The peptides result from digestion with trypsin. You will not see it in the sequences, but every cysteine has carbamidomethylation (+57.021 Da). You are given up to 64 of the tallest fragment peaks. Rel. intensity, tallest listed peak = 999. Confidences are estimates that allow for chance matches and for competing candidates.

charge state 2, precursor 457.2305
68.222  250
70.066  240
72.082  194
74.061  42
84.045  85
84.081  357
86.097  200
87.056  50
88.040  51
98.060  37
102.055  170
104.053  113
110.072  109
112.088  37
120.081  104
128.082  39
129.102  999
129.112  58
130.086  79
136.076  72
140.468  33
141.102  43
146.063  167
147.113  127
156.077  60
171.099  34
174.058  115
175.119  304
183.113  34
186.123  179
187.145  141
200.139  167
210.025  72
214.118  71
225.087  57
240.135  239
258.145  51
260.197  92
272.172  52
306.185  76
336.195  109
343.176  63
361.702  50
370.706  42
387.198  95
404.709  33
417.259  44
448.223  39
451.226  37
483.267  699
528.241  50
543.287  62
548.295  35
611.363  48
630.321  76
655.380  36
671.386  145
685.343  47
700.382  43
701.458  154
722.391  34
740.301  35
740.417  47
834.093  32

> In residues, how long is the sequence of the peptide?
Number of residues: 7.

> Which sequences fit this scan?
#1 [Acetyl]-MEKPNPR | 0.99

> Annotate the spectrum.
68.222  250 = n/a
70.066  240 = imm. P
72.082  194 = n/a
74.061  42 = n/a
84.045  85 = imm. E-18
84.081  357 = imm. K-17
86.097  200 = n/a
87.056  50 = imm. N
88.040  51 = n/a
98.060  37 = n/a
102.055  170 = imm. E
104.053  113 = imm. M
110.072  109 = n/a
112.088  37 = imm. R-17
120.081  104 = n/a
128.082  39 = n/a
129.102  999 = n/a
129.112  58 = imm. R
130.086  79 = n/a
136.076  72 = n/a
140.468  33 = n/a
141.102  43 = n/a
146.063  167 = a1
147.113  127 = n/a
156.077  60 = n/a
171.099  34 = n/a
174.058  115 = b1
175.119  304 = y1
183.113  34 = n/a
186.123  179 = n/a
187.145  141 = n/a
200.139  167 = n/a
210.025  72 = n/a
214.118  71 = n/a
225.087  57 = n/a
240.135  239 = n/a
258.145  51 = n/a
260.197  92 = n/a
272.172  52 = y2
306.185  76 = y5^2
336.195  109 = n/a
343.176  63 = n/a
361.702  50 = y6-18^2
370.706  42 = y6^2
387.198  95 = n/a
404.709  33 = n/a
417.259  44 = n/a
448.223  39 = precursor-18^2
451.226  37 = n/a
483.267  699 = y4
528.241  50 = n/a
543.287  62 = n/a
548.295  35 = n/a
611.363  48 = y5
630.321  76 = n/a
655.380  36 = n/a
671.386  145 = n/a
685.343  47 = n/a
700.382  43 = n/a
701.458  154 = n/a
722.391  34 = y6-18
740.301  35 = n/a
740.417  47 = n/a
834.093  32 = n/a

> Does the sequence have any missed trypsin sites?
No, none.

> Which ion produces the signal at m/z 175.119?
The identity of the m/z 175.119 peak is y1: the last residue (R), charge 1+.

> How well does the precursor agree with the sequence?
Against the calculated m/z of 457.2316, the error is -2.5 ppm.

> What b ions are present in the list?
b1.